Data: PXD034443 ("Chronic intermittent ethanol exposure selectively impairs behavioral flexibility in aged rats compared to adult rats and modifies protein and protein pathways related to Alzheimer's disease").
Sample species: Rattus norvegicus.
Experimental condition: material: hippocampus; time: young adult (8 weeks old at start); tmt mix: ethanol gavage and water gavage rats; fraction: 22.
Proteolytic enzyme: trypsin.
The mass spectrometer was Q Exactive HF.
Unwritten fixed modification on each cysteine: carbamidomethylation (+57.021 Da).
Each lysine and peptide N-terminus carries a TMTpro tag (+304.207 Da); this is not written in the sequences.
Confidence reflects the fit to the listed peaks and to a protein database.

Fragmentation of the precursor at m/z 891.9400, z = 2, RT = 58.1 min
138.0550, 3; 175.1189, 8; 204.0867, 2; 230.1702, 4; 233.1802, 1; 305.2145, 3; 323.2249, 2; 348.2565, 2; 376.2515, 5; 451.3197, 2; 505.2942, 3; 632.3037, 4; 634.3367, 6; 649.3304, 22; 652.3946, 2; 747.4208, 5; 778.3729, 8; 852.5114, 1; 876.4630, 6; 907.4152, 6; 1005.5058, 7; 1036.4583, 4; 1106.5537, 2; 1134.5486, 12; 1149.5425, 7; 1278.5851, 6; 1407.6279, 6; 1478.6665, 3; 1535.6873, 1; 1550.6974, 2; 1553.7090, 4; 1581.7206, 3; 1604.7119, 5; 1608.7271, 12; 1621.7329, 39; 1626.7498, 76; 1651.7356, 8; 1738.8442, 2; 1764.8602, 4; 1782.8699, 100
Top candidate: AEELEEEPFTER
Confidence: 0.99
Precursor error: +0.6 ppm; Share of listed intensity explained: 56%; Bonds covered: 8 of 11; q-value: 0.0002; Measured neutral mass: 1781.865 Da; Residues whose order the peaks leave open: P8-E11
Peak identities: {"175.1189": "y1", "305.2145": "tag ion", "348.2565": "a1", "376.2515": "b1", "505.2942": "b2", "632.3037": "y5-NH3", "634.3367": "b3", "649.3304": "y5", "747.4208": "b4", "778.3729": "y6", "876.4630": "b5", "907.4152": "y7", "1005.5058": "b6", "1036.4583": "y8", "1106.5537": "a7", "1134.5486": "b7", "1149.5425": "y9", "1278.5851": "y10", "1407.6279": "y11", "1782.8699": "parent"}